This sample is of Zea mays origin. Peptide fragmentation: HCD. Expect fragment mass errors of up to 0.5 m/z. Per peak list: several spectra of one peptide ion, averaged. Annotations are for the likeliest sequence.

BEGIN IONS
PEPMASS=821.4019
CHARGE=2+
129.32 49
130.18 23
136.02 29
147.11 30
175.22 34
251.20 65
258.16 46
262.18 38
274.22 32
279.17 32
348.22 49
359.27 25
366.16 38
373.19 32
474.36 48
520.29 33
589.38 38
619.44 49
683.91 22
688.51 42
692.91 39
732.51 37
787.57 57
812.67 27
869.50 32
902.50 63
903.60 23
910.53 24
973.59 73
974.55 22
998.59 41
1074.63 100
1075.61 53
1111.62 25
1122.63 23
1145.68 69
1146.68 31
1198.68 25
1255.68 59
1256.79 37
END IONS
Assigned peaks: y1 = 147.11, b3 = 258.16, y2 = 262.18, a4 = 359.27, y4 = 520.29, y5 = 619.44, y12-H2O++ = 683.91, y12++ = 692.91, y6 = 732.51, prec-H2O++ = 812.67, y7 = 869.50, b9 = 910.53, y8 = 998.59, y9 = 1111.62, b11 = 1122.63, y10 = 1198.68, y11 = 1255.68, y11 isotope = 1256.79
Possible sequences:
1. SGLEGSIEHLVEEDK: very high, 99%
Matched intensity: 38% | Residues the ladder does not order: S1-L3